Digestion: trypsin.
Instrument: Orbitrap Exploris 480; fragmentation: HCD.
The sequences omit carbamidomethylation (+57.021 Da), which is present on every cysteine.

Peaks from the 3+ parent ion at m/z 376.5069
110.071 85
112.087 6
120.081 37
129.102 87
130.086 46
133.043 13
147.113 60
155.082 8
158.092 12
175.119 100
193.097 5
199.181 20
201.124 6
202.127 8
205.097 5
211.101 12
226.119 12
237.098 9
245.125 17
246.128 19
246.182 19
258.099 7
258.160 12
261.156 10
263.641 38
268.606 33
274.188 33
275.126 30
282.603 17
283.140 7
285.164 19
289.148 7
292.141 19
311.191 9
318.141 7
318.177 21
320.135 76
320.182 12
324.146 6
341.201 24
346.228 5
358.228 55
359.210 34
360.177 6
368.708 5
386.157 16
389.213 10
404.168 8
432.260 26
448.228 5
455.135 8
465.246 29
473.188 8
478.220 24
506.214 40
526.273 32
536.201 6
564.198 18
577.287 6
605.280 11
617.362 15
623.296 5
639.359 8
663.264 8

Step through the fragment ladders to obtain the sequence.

The neutral mass of the precursor (m/z 376.5069, 3+) is 1126.499 Da.

y ladder as read from the C-terminus, with water plus a proton (19.018) as the base:
y1 147.113: +128.095 = K
y2 261.156: +114.043 = N
y3 318.177: +57.021 = G
y4 465.246: +147.069 = F
Subtracting the last y ion from MH+: 662.26 = residues left unassigned

Reading from the N-terminal end, the b series starts at a proton (1.007):
b2 275.126: +274.119 = perhaps H + H
b3 404.168: +129.042 = E
b4 564.198: +160.030 = C(+57.02)
b5 663.264: +99.066 = V

These singly charged ions give only part of the sequence: [274.119 Da]ECVFGNK.

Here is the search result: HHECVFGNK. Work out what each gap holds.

HH accounts for the 274.119 gap (calc. 274.118).
The peptide's calculated mass is 1126.498 Da.

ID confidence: 99%
Explained peaks: 147.113 -> y1 | 261.156 -> y2 | 318.177 -> y3 | 465.246 -> y4 | 275.126 -> b2 | 404.168 -> b3 | 564.198 -> b4 | 282.603 -> b4(2+) | 663.264 -> b5 | 129.102 -> y1-H2O | 130.086 -> y1-NH3 | 386.157 -> b3-H2O | 536.201 -> a4 | 110.071 -> H immonium | 120.081 -> F immonium | 133.043 -> C(cam) immonium